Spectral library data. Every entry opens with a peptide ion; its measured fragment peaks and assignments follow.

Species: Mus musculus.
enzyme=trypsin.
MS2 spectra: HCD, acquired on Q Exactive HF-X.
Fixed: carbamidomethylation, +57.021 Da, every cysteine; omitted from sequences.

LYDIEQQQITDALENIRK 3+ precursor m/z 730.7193
101.07	7	imm Q
102.06	5	imm E
110.07	5	?
120.08	10	?
129.07	4	?
129.10	28	y1-H2O
136.08	100	imm Y
147.11	5	y1
157.13	13	AL-CO internal
159.09	4	?
173.13	9	?
175.12	47	?
185.13	7	AL internal
199.11	9	?
201.12	20	DI-CO internal
221.13	5	?
227.10	20	?
229.12	12	DI internal
240.10	8	EQ-H2O internal
243.13	5	IE internal
249.16	96	a2
257.12	10	QQ internal
258.11	5	EQ internal
268.17	4	?
277.15	30	b2
279.10	7	YD internal
303.21	9	y2
303.95	5	?
326.17	7	?
328.19	8	?
358.16	7	DIE internal
368.16	10	?
376.22	4	?
386.21	7	?
392.18	60	b3
399.22	4	?
413.20	8	?
477.27	7	?
489.30	4	?
496.22	5	?
521.23	5	YDIE internal
530.36	8	?
556.28	4	?
597.62	15	?
614.28	5	?
615.38	33	?
627.31	4	?
642.35	5	y5-NH3
650.86	6	y11^2+
659.38	13	y5
669.37	5	?
689.83	16	?
691.32	4	?
692.35	6	?
705.89	6	y12-H2O^2+
706.38	13	y12-NH3^2+
712.39	4	?
713.38	12	?
714.90	8	y12^2+
715.40	8	y12^2+ isotope
733.34	15	?
742.33	4	?
758.49	6	?
761.40	4	?
769.92	10	y13-H2O^2+
770.41	21	y13-NH3^2+
772.47	10	y6
778.92	14	y13^2+
782.88	10	?
797.44	9	?
821.39	8	?
825.93	6	?
834.44	13	y14-H2O^2+
843.45	38	y14^2+
845.93	17	?
847.42	6	?
855.43	4	?
887.54	6	?
888.52	6	?
895.93	34	?
897.50	9	?
899.99	22	y15^2+
903.44	6	?
931.46	8	?
931.95	4	?
948.49	4	y16-H2O^2+
949.00	8	y16-H2O^2+ isotope
952.44	9	?
953.46	8	?
957.50	58	y16^2+
959.53	5	?
1003.50	9	?
1039.03	15	y17^2+
1059.58	42	y9
1130.61	8	?
1152.55	4	?
1172.67	15	y10
1300.73	11	y11
1378.65	10	?
1465.68	5	?
Match probability: 99%